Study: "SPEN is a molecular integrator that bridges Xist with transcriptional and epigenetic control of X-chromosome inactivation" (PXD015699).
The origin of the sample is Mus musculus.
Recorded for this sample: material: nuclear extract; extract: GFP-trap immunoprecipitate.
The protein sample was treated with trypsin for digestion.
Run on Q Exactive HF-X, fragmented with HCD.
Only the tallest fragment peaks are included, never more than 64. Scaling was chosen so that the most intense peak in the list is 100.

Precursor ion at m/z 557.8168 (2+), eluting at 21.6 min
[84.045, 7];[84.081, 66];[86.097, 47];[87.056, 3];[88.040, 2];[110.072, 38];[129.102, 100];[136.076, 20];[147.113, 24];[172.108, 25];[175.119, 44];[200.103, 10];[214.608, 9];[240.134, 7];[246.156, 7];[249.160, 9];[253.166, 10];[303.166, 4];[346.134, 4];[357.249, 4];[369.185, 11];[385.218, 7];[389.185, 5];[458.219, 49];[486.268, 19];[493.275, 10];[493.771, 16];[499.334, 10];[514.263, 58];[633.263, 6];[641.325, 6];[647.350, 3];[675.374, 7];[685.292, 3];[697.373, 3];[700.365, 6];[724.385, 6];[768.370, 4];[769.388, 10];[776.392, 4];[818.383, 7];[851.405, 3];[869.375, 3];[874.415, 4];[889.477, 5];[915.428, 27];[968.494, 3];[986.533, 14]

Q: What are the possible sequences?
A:
  KPLEKEGWK (99%)

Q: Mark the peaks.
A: 84.045 immonium E-H2O | 84.081 immonium K-NH3 | 86.097 immonium L/I | 129.102 y1-H2O | 147.113 y1 | 493.771 y8 2+ | 647.350 y5 | 776.392 y6 | 889.477 y7 | 986.533 y8

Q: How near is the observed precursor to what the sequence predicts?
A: Since the calculated m/z is 557.8164, the error works out to +0.7 ppm.